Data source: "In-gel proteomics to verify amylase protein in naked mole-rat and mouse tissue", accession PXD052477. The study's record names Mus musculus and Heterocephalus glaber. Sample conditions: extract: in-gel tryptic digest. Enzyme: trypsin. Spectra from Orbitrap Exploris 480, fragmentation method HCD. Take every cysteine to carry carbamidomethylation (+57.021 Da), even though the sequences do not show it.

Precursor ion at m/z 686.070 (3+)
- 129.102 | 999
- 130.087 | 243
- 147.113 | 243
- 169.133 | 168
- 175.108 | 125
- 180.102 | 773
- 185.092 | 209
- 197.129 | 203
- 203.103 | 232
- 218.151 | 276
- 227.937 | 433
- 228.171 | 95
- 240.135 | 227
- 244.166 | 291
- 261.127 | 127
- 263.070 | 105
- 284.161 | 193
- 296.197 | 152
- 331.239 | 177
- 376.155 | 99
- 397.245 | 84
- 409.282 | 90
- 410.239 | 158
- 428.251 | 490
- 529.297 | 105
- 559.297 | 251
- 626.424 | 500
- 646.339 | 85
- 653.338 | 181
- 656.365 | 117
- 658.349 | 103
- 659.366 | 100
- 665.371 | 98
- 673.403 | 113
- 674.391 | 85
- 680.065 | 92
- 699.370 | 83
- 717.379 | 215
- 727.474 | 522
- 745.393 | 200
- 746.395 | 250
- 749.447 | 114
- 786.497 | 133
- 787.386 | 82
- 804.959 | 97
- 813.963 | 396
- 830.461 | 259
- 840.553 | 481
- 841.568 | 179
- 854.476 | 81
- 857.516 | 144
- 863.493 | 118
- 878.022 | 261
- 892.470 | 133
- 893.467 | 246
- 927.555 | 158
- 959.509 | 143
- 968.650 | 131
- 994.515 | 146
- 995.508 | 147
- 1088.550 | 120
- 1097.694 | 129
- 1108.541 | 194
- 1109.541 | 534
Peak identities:
129.102	y1-18
130.087	y1-17
147.113	y1
169.133	internal PV-28
175.108	a2
185.092	b2-18
197.129	internal PV
203.103	b2
218.151	y2
228.171	internal VK
284.161	b3-18
296.197	internal PVV
331.239	y3
397.245	internal TPVV
409.282	internal PVVL
626.424	y6
646.339	b6
656.365	b12-18^2+
665.371	b12^2+
680.065	precursor-18^3+
699.370	b7-18
717.379	b7
727.474	y7
749.447	y14^2+
804.959	b15-18^2+
813.963	b15^2+
830.461	b8
840.553	y8
854.476	b16-18^2+
863.493	b16^2+
878.022	y16^2+
927.555	y17^2+
959.509	b9
968.650	y9
1088.550	b10
1097.694	y10
Best hit: TTVKESAIEEKLTPVVLAK (0.99)
Modifications: none
Monoisotopic mass: 2055.1827 Da
Organism: Heterocephalus glaber
Residues the ladder does not order: K4-E5, P14-V15